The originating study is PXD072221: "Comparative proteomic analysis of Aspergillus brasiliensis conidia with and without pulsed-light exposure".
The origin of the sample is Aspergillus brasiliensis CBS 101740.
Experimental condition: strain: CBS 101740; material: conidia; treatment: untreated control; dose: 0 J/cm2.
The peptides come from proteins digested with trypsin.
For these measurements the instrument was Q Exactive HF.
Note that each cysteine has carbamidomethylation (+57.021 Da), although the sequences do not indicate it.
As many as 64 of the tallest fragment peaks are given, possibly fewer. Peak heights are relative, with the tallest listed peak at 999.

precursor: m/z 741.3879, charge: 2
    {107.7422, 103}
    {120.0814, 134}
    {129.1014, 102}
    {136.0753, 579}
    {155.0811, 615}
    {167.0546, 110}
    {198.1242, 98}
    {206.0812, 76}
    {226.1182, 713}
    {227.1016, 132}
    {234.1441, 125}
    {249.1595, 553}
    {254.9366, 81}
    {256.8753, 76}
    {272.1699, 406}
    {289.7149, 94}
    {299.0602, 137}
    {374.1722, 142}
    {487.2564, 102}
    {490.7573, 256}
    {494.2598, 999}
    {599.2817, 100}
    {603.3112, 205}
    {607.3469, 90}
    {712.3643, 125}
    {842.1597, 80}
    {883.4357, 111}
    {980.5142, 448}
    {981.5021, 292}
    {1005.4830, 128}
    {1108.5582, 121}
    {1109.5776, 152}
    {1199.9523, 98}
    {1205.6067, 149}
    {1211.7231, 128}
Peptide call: YIPGAPEFIPYSK 0.99
Molecular formula: C73H104N14O19; Error: +0.7 ppm; Share of listed intensity explained: 71%; Bond coverage: 6 of 12; Protein: serine--tRNA ligase (ASPBRDRAFT_184768, A0A1L9UAU1); Location: 427-439; Taxon: Aspergillus brasiliensis; Precursor neutral mass: 1480.761 Da; Residues the ladder does not order: Y1-I2, G4-A5, P6-F8, P10-Y11, S12-K13
Peak assignments:
    {107.7422, 103} "unknown"
    {120.0814, 134} "F immonium"
    {129.1014, 102} "y1-H2O"
    {136.0753, 579} "Y immonium"
    {155.0811, 615} "int(PG)"
    {167.0546, 110} "unknown"
    {198.1242, 98} "unknown"
    {206.0812, 76} "unknown"
    {226.1182, 713} "int(PGA)"
    {227.1016, 132} "int(PE)"
    {234.1441, 125} "y2"
    {249.1595, 553} "a2"
    {254.9366, 81} "unknown"
    {256.8753, 76} "unknown"
    {272.1699, 406} "unknown"
    {289.7149, 94} "unknown"
    {299.0602, 137} "unknown"
    {374.1722, 142} "int(PEF)"
    {487.2564, 102} "int(PEFI)"
    {490.7573, 256} "y8 2+"
    {494.2598, 999} "y4"
    {599.2817, 100} "int(PGAPEF)"
    {603.3112, 205} "y11 2+"
    {607.3469, 90} "y5"
    {712.3643, 125} "unknown"
    {842.1597, 80} "unknown"
    {883.4357, 111} "unknown"
    {980.5142, 448} "y8"
    {981.5021, 292} "unknown"
    {1005.4830, 128} "unknown"
    {1108.5582, 121} "y10"
    {1109.5776, 152} "unknown"
    {1199.9523, 98} "unknown"
    {1205.6067, 149} "y11"
    {1211.7231, 128} "unknown"